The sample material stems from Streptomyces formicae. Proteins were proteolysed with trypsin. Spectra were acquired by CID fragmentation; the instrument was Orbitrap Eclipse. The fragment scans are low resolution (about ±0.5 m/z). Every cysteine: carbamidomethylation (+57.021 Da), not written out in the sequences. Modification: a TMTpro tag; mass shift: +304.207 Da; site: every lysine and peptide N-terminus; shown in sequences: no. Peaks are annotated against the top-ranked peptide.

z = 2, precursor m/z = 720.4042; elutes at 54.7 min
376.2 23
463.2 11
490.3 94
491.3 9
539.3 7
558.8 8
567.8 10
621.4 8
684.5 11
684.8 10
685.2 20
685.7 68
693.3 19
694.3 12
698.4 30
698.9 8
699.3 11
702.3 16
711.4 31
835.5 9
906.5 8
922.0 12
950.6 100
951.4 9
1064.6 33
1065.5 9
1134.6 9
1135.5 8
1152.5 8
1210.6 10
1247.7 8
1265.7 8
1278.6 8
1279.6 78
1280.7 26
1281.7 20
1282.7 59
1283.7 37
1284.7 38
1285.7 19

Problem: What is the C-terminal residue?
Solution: Arginine, R.

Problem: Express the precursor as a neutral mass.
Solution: Neutral mass: 1438.794 Da; formula: (m/z − 1.00728) × 2.

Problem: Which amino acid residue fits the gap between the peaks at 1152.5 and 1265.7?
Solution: It works out to 113.2, which fits leucine or isoleucine (L/I) (residue mass 113.1).

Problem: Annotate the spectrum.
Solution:
ion	m/z
y4	490.3
y8	906.5
y10 +SA	1064.6
b1 +A	376.2
b2 +S	463.2
b4 +AS	621.4
b6 +TL	835.5
b7 +D	950.6
b9 +TT	1152.5
b10 +I	1265.7
b9-H2O	1134.6
b10-H2O	1247.7
prec-H2O++	711.4
y4 isotope	491.3
b7 isotope	951.4
y10 isotope	1065.5
b9-H2O isotope	1135.5

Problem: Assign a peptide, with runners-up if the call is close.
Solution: ASASTLDTTIR
Estimated probability: 0.99

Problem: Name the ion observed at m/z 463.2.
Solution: m/z 463.2, ion b2, the first 2 residues (AS), charge 1+.

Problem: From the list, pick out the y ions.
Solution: y4, y8 and y10.